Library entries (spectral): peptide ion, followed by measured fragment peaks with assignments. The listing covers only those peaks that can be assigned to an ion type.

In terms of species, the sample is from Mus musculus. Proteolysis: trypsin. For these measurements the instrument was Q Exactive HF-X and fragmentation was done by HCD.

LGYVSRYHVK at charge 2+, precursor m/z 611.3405
mz 86.0969 abund 394 = imm L/I
mz 110.0714 abund 375 = imm H
mz 129.1022 abund 999 = y1-H2O
mz 130.0860 abund 350 = y1-NH3
mz 136.0755 abund 927 = imm Y
mz 147.1123 abund 613 = y1
mz 246.1812 abund 387 = y2
mz 334.1766 abund 144 = b3
mz 488.7526 abund 509 = b8^2
mz 526.2838 abund 197 = y8^2
mz 538.2834 abund 228 = b9^2
mz 554.7957 abund 172 = y9^2
mz 789.4273 abund 344 = y6
mz 888.4909 abund 185 = y7
mz 976.4965 abund 371 = b8
mz 1075.5685 abund 135 = b9
mz 1108.5818 abund 165 = y9
Conf.: 0.99

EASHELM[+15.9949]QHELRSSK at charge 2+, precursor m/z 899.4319
mz 129.1022 abund 149 = y1-H2O
mz 397.1854 abund 70 = a4
mz 407.1641 abund 57 = b4-H2O
mz 425.1816 abund 65 = b4
mz 477.2759 abund 53 = y4
mz 536.2086 abund 104 = b5-H2O
mz 554.2230 abund 175 = b5
mz 590.3603 abund 150 = y5
mz 667.3040 abund 102 = b6
mz 755.8719 abund 74 = y12^2
mz 799.3797 abund 56 = y13^2
mz 826.3880 abund 100 = b14^2
mz 856.4630 abund 119 = y7
mz 867.4299 abund 999 = precursor-CH4SO^2
mz 890.4266 abund 507 = precursor-H2O^2
mz 984.5197 abund 56 = y8
mz 1067.5568 abund 63 = y9-CH4SO
mz 1079.4663 abund 53 = b9
mz 1131.5634 abund 63 = y9
mz 1244.6488 abund 77 = y10
Conf.: 0.99

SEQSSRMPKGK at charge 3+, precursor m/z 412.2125
mz 101.0718 abund 152 = imm Q
mz 129.1027 abund 999 = y1-H2O
mz 130.0869 abund 259 = y1-NH3
mz 147.1133 abund 406 = y1
mz 189.0874 abund 671 = a2
mz 204.1347 abund 314 = y2
mz 217.0818 abund 215 = b2
mz 445.7491 abund 255 = y8^2
mz 500.7735 abund 252 = y9-H2O^2
mz 501.2673 abund 432 = y9-NH3^2
mz 509.7782 abund 390 = y9^2
mz 565.2906 abund 146 = y10-H2O^2
mz 574.2986 abund 167 = y10^2
Conf.: 0.99